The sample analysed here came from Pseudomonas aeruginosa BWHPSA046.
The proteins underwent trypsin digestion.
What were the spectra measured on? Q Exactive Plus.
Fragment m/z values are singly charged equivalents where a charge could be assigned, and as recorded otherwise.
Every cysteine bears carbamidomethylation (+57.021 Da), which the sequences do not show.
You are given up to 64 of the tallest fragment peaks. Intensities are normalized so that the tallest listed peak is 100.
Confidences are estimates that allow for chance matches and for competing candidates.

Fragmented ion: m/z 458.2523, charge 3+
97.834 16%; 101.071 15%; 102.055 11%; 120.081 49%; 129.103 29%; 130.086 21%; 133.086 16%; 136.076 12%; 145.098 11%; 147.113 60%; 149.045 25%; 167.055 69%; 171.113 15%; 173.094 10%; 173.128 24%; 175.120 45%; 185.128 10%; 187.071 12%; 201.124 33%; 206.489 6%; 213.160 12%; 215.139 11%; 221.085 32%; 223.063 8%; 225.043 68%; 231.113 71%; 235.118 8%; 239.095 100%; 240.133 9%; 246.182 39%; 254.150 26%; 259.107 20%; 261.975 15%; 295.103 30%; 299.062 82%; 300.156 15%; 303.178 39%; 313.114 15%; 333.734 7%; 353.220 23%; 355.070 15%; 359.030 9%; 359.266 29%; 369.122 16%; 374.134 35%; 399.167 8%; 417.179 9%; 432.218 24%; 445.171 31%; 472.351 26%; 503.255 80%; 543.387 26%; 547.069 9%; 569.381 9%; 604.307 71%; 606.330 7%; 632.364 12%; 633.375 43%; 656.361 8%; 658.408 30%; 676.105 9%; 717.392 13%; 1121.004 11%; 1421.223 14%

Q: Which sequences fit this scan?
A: LGVTVADLTAEQR (99%)

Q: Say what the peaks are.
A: immonium Q (101.071) | immonium E (102.055) | b(2) (171.113) | y(1) (175.120) | y(2) (303.178) | b(4)-H2O (353.220) | y(3) (432.218) | y(4) (503.255) | y(5) (604.307) | b(7) (656.361) | y(6) (717.392)

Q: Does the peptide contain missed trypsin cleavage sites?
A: No missed sites.